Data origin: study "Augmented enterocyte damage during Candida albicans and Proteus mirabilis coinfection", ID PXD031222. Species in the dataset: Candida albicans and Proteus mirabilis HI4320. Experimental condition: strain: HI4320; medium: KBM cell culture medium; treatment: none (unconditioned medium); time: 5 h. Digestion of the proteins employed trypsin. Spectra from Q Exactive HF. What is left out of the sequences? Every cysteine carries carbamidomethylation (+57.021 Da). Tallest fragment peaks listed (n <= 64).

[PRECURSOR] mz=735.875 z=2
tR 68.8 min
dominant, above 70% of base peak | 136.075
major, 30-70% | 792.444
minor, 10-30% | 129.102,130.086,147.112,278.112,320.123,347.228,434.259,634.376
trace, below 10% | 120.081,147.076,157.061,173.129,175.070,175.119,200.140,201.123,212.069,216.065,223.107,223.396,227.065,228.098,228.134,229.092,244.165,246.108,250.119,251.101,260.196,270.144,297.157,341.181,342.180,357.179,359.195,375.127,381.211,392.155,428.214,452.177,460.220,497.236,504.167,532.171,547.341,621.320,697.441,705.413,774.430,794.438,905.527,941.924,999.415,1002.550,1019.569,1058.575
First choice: SSYNNISASISSIK
Confidence in the match: almost certain, 99%
Mods: none
Calculated mass: 1469.7362 Da
Explained intensity: 76%
Bonds covered: 11 of 13
Organism: Proteus mirabilis
Precursor neutral mass: 1469.735 Da
Peak annotations:
129.102	y1-H2O
130.086	y1-NH3
136.075	imm(Y)
147.076	a2
147.112	y1
157.061	b2-H2O
173.129	internal-IS-CO
175.070	b2
200.140	internal-NI-CO
201.123	internal-IS
223.107	internal-SY-CO
228.098	internal-SAS-H2O
228.134	internal-NI
229.092	internal-NN
246.108	internal-SAS
250.119	internal-YN-CO
251.101	internal-SY
260.196	y2
278.112	internal-YN
320.123	b3-H2O
347.228	y3
392.155	internal-YNN
434.259	y4
452.177	b4
547.341	y5
634.376	y6
705.413	y7
774.430	y8-H2O
792.444	y8
905.527	y9
1002.550	y10-NH3
1019.569	y10